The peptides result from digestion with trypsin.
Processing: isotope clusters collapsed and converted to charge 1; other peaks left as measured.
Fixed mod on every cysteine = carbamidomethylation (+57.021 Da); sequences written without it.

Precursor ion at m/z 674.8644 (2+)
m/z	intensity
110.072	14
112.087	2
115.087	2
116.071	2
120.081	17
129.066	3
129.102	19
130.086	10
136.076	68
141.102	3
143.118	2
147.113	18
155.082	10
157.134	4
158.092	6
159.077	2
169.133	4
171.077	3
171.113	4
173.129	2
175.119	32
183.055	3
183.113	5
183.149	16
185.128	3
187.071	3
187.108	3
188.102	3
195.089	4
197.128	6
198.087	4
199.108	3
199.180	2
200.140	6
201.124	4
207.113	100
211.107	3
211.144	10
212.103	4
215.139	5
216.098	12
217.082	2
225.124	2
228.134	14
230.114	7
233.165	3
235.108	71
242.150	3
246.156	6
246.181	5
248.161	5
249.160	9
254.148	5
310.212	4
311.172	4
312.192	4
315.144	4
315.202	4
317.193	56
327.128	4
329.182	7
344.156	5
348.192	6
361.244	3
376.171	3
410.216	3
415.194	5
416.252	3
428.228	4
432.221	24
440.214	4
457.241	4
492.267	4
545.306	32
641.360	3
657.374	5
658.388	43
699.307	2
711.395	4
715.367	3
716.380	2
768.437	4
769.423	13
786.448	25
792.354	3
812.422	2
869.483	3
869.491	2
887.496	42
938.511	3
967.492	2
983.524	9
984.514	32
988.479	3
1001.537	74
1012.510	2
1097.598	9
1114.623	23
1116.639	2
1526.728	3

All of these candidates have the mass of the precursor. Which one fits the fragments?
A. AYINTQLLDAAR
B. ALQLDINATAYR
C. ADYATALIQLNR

AYINTQLLDAAR, listed as A. Per candidate, the matched b and y ions number 12 for A, 3 for B and 2 for C.

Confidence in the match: 99%
Peak assignments: 112.087 imm R-NH3, 136.076 imm Y, 158.092 y1-NH3, 159.077 internal DA-CO, 175.119 y1, 187.071 internal DA, 188.102 internal NT-CO, 198.087 internal NT-H2O, 200.140 internal IN-CO, 207.113 a2, 212.103 internal TQ-H2O, 216.098 internal NT, 228.134 internal IN, 230.114 internal TQ, 235.108 b2, 242.150 internal QL, 246.156 y2, 311.172 internal INT-H2O, 317.193 y3, 329.182 internal INT, 344.156 internal NTQ, 348.192 b3, 415.194 y4-NH3, 432.221 y4, 457.241 internal INTQ, 492.267 y9-H2O 2+, 545.306 y5, 641.360 y6-NH3, 658.388 y6, 768.437 y7-H2O, 769.423 y7-NH3, 786.448 y7, 869.483 y8-H2O, 887.496 y8, 983.524 y9-H2O, 984.514 y9-NH3, 1001.537 y9, 1097.598 y10-NH3, 1114.623 y10